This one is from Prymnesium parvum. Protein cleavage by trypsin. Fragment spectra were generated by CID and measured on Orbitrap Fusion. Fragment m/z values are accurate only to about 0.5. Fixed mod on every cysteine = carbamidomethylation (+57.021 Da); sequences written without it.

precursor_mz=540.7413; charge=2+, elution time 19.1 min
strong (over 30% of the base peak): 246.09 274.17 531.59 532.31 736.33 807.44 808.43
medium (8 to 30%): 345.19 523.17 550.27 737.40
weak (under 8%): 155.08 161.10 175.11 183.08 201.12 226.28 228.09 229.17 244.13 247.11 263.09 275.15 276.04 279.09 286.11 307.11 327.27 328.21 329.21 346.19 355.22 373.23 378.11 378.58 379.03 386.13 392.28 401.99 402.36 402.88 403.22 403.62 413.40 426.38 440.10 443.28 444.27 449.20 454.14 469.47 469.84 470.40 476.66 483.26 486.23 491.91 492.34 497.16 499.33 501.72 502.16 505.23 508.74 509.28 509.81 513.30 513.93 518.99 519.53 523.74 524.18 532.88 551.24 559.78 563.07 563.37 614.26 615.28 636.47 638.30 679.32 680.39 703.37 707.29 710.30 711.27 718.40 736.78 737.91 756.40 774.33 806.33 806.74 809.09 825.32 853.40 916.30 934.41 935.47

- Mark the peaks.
  307.11 -> y2, 378.11 -> y3, 449.20 -> y4, 550.27 -> y5, 679.32 -> y6, 736.33 -> y7, 807.44 -> y8, 274.17 -> b2, 345.19 -> b3, 934.41 -> b9, 513.30 -> b5-H2O, 246.09 -> a2, 531.59 -> precursor-H2O 2+, 551.24 -> y5 iso1, 680.39 -> y6 iso1, 808.43 -> y8 iso1

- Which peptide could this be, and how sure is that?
  CIAGETAACK, near certain

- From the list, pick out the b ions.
  b2, b3 and b9.

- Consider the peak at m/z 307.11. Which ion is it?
  What appears at m/z 307.11 is y2, namely the last 2 residues (CK), charge 1+.

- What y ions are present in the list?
  y2, y3, y4, y5, y6, y7 and y8.

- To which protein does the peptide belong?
  Uncharacterized protein (AB1Y20_021183, A0AB34JIZ5), residues 88 to 97.